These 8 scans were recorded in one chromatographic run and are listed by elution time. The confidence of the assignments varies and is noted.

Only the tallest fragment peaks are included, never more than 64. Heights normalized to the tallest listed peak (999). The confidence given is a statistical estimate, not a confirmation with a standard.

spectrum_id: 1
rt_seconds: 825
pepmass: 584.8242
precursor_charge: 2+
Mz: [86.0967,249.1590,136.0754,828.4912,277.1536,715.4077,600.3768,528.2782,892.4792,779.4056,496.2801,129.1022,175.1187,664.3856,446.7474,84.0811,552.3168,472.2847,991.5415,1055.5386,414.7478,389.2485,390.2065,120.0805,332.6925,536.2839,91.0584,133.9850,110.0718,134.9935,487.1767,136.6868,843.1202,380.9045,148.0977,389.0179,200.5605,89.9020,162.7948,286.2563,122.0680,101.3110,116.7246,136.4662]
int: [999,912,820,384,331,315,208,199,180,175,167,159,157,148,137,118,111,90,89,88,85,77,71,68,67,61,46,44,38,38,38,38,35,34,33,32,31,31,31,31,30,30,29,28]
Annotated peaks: 84.0811 -> imm(K-NH3), 86.0967 -> imm(L/I), 136.0754 -> imm(Y), 175.1187 -> y1, 249.1590 -> a2, 277.1536 -> b2, 332.6925 -> y5²⁺, 389.2485 -> y3, 390.2065 -> y6²⁺, 414.7478 -> y7-CH4SO²⁺, 446.7474 -> y7²⁺, 472.2847 -> y4-CH4SO, 496.2801 -> y8-CH4SO²⁺, 528.2782 -> y8²⁺, 536.2839 -> y4, 600.3768 -> y5-CH4SO, 715.4077 -> y6-CH4SO, 779.4056 -> y6, 828.4912 -> y7-CH4SO, 892.4792 -> y7
Proposed peptide: IYLDKM(+15.99)ITR (secure, 99%)
Modified residues: oxidation on M6; Monoisotopic mass: 1167.6322 Da; Protein: Interferon-induced protein 44-like (IFI44L, Q53G44); Position in protein: 130-138; Order not shown by the fragments: I7-T8

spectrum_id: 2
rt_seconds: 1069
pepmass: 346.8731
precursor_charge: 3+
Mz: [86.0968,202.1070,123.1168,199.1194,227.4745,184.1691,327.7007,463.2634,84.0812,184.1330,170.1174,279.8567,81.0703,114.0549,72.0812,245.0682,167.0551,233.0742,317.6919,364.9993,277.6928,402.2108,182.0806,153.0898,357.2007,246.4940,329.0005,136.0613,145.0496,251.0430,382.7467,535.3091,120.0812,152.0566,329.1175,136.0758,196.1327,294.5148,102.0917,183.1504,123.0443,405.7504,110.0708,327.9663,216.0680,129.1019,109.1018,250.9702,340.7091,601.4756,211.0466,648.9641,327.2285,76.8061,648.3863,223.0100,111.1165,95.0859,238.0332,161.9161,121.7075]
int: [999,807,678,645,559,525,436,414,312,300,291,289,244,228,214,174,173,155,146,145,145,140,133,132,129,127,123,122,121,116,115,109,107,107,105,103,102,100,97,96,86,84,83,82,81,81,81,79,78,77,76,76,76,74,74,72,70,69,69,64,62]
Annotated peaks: nothing assigned
Proposed peptide: no confident match

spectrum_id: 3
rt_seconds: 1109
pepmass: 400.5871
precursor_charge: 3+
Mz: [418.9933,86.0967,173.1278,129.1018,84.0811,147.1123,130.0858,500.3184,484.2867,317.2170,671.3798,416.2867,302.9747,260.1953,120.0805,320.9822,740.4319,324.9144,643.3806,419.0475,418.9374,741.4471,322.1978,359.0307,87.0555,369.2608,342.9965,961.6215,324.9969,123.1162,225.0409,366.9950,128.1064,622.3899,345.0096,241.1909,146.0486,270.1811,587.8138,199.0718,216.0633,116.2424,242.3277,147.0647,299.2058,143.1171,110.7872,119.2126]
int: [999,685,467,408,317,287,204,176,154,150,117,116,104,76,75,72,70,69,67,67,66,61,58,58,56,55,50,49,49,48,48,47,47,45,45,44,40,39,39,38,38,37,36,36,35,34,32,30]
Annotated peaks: 84.0811 -> imm(K-NH3), 86.0967 -> imm(L/I), 87.0555 -> imm(N), 129.1018 -> y1-H2O, 130.0858 -> y1-NH3, 147.1123 -> y1, 173.1278 -> a2, 260.1953 -> y2, 270.1811 -> internal IVG, 299.2058 -> y3-H2O, 317.2170 -> y3, 416.2867 -> y4, 500.3184 -> y9²⁺, 671.3798 -> b6
Proposed peptide: SINRSLIVGLK (secure, 99%)
Modified residues: none; Monoisotopic mass: 1198.7398 Da; Protein: Protein-glutamine gamma-glutamyltransferase 2 (TGM2, P21980); Position in protein: 415-425; Order not shown by the fragments: S1-I2, N3-L6

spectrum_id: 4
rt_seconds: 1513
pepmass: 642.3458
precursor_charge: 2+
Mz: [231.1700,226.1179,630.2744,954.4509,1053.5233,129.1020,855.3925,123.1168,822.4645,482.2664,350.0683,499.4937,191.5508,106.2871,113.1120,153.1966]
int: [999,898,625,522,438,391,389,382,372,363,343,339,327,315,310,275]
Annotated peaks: 226.1179 -> internal QP, 231.1700 -> y2, 630.2744 -> b5, 855.3925 -> b7, 954.4509 -> b8, 1053.5233 -> b9
Proposed peptide: KEDEQPQVVVL (probable, 90%)
Modified residues: none; Monoisotopic mass: 1282.6769 Da; Protein: Uncharacterized protein KIAA1143 (KIAA1143, Q96AT1); Position in protein: 52-62; Order not shown by the fragments: K1-Q5, P6-Q7, V10-L11

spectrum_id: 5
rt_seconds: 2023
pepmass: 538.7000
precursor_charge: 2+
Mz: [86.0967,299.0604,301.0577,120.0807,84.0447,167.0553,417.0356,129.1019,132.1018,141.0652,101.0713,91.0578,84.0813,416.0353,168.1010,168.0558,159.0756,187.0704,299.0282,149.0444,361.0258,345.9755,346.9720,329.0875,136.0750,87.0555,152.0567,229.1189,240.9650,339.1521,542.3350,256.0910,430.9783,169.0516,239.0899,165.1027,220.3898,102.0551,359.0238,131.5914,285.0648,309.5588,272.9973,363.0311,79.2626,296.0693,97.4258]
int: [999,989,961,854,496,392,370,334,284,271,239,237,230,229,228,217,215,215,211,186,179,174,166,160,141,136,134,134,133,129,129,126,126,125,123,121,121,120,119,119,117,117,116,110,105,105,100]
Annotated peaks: nothing assigned
Proposed peptide: no reliable match

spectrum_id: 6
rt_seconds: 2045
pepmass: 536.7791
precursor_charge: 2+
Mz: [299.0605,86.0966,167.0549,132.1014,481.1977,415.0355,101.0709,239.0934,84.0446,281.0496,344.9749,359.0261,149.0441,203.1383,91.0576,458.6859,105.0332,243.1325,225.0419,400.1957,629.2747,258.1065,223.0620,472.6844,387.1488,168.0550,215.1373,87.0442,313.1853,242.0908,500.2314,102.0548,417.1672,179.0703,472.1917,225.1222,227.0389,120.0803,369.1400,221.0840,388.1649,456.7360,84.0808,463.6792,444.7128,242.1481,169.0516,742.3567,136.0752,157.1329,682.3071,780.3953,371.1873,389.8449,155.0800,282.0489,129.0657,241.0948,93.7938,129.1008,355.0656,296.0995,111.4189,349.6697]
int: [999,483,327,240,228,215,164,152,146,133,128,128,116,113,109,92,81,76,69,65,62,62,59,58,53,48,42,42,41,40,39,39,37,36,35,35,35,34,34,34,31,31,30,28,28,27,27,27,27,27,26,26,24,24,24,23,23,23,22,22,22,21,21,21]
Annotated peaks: 84.0446 -> imm(E-H2O), 86.0966 -> imm(L/I), 101.0709 -> imm(Q), 102.0548 -> imm(E), 132.1014 -> y1, 203.1383 -> y2, 215.1373 -> a2, 225.1222 -> b2-H2O, 243.1325 -> b2, 313.1853 -> y3-H2O, 369.1400 -> internal EQE-H2O, 371.1873 -> b3, 387.1488 -> internal EQE, 500.2314 -> b4, 629.2747 -> b5, 742.3567 -> b6
Proposed peptide: LEQEELQAL (probable, 95%)
Modified residues: none; Monoisotopic mass: 1071.5448 Da; Protein: Cell cycle progression protein 1 (CCPG1, Q9ULG6); Position in protein: 45-53; Order not shown by the fragments: L1-E2

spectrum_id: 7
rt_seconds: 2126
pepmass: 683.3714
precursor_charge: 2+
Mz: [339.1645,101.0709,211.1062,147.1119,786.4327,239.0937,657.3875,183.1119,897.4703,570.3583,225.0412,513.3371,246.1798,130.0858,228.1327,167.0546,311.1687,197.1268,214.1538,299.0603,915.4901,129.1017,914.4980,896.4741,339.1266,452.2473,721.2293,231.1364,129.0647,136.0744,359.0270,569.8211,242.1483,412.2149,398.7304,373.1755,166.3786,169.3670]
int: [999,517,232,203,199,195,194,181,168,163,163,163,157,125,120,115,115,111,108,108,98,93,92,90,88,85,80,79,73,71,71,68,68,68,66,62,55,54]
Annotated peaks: nothing assigned
Proposed peptide: unknown

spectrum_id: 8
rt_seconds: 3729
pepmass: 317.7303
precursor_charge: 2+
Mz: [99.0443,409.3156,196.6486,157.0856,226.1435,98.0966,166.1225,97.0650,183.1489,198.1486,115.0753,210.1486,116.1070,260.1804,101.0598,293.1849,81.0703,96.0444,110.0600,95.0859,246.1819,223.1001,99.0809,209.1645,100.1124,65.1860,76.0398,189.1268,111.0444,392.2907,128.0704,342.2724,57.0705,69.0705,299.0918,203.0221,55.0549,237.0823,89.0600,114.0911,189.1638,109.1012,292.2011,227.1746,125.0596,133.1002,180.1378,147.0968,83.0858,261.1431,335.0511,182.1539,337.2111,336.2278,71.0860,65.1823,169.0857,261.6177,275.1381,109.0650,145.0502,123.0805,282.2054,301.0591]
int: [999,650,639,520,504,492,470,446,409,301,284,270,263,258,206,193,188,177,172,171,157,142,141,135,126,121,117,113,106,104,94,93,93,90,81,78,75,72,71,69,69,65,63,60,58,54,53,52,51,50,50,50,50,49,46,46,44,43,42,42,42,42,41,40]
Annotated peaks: nothing assigned
Proposed peptide: none found

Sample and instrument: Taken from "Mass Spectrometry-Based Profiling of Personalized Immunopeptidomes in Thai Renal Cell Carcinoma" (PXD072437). Species sampled: Homo sapiens. Immunopeptidomes of renal cell carcinoma tumours from 13 patients were profiled to find tumour-specific HLA class I ligands and neoantigens. Patient exome sequencing gave personalised protein databases. Peptides were identified by database search and de novo sequencing, and each tumour's peptides were fractionated and run as a fraction series. Experimental condition: material: kidney tumour tissue; clinical group: renal cell carcinoma; extract: HLA class I immunopeptides (W6/32 immunoprecipitation); fraction: 3. Peptides analyzed as is, no protease digest. Instrument used: Q Exactive HF.